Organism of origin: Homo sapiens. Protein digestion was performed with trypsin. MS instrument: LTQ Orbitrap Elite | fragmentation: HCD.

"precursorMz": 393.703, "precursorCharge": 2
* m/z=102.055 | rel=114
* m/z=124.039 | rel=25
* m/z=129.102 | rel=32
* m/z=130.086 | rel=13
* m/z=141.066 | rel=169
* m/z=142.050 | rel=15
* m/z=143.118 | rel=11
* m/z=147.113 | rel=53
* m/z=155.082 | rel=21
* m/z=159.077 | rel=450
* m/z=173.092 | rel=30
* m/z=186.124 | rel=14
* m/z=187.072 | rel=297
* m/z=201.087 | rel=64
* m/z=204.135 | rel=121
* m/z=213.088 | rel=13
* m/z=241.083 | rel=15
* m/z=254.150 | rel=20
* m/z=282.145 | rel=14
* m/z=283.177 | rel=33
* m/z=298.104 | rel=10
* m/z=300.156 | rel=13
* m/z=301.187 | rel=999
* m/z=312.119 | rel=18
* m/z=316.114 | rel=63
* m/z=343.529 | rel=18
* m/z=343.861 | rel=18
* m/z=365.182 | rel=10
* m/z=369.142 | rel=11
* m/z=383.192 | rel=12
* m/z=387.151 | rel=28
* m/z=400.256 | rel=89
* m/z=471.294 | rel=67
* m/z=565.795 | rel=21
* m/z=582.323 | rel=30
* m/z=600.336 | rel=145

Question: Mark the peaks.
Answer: y1 +K 147.113, y2 +G 204.135, y3 +P 301.187, y5 +GI 471.294, b2 +EA 201.087, b3 +D 316.114, y1-H2O 129.102, y1-NH3 130.086, y2-H2O 186.124, y3-H2O 283.177, b3-H2O 298.104, a1 102.055, a2 173.092, internal PG 155.082, internal AD-CO 159.077, internal AD 187.072, internal DGIP 383.192

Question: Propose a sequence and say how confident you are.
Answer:
1) EADGIPGK [secure, 99%]

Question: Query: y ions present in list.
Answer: y1, y2, y3 and y5.